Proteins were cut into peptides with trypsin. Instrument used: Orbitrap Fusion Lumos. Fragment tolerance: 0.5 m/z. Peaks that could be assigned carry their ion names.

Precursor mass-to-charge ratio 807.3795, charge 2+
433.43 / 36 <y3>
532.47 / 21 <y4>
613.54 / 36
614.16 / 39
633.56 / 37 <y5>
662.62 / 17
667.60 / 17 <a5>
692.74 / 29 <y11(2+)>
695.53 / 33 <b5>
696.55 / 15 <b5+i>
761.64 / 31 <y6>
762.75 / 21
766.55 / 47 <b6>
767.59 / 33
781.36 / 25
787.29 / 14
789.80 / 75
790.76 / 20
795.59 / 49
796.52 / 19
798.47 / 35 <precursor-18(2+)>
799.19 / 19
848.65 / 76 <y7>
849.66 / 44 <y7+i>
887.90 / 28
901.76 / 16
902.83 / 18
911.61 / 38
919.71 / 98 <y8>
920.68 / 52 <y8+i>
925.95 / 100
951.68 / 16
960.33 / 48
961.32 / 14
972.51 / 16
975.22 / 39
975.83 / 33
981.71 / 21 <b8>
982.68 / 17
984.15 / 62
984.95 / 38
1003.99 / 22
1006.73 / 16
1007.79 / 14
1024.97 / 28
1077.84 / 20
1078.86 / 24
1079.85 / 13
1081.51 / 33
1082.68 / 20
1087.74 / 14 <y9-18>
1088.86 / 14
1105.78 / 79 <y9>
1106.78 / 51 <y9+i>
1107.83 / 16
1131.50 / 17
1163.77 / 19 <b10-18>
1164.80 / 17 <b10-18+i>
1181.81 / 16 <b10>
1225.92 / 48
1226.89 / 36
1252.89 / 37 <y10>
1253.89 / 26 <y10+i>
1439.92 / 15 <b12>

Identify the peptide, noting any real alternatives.
MVMFWASQTVEER [firm]

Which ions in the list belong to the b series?
b5, b6, b8, b10 and b12.

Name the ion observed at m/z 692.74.
m/z 692.74 is assigned as y11(2+), that is, the last 11 residues (MFWASQTVEER), charge 2+.

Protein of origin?
Glycosyltransferase (SELMODRAFT_144884, D8R9K6), residues 110 to 122; it is shared, with other genes numbering 1.

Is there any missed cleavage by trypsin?
No site was missed.